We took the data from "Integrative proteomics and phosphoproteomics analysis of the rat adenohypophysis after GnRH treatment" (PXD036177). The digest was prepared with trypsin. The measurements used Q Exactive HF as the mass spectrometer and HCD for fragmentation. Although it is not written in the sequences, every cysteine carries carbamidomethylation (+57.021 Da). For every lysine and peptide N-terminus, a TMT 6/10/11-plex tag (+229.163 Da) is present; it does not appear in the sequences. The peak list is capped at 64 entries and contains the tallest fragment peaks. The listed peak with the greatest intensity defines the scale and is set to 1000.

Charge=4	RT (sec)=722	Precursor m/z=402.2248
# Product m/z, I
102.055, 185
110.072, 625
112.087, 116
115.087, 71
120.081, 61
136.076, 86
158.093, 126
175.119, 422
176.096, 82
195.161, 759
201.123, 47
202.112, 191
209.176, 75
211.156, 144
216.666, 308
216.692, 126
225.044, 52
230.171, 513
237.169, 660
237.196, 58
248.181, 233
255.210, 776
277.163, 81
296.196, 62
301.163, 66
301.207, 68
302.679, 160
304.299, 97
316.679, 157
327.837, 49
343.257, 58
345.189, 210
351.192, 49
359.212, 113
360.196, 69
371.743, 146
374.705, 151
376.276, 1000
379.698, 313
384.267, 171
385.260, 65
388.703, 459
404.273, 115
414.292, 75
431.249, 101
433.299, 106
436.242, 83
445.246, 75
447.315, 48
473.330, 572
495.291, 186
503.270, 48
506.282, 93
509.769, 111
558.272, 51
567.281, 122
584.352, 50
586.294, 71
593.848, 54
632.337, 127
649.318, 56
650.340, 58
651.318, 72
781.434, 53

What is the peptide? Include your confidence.
HGAHGSLEDPK 99%

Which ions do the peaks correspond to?
102.055 = imm. E; 110.072 = imm. H; 201.123 = SL internal; 230.171 = whole tag; 237.169 = y2++; 316.679 = b4++; 345.189 = b5++; 376.276 = y1; 379.698 = b6-H2O++; 388.703 = b6++; 436.242 = b7-H2O++; 445.246 = b7++; 473.330 = y2; 495.291 = b3; 509.769 = b8++; 558.272 = b9-H2O++; 567.281 = b9++

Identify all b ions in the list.
b3, b4, b5, b6, b7, b8 and b9.

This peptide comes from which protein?
Ubiquitin-associated domain-containing protein 1 (Ubac1, Q5XIR9), residues 46 to 56; the same sequence is also encoded elsewhere (other genes: 1).

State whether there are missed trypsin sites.
No missed sites.

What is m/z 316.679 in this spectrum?
Peak at m/z 316.679, assigned b4++: the first 4 residues (HGAH), charge 2+.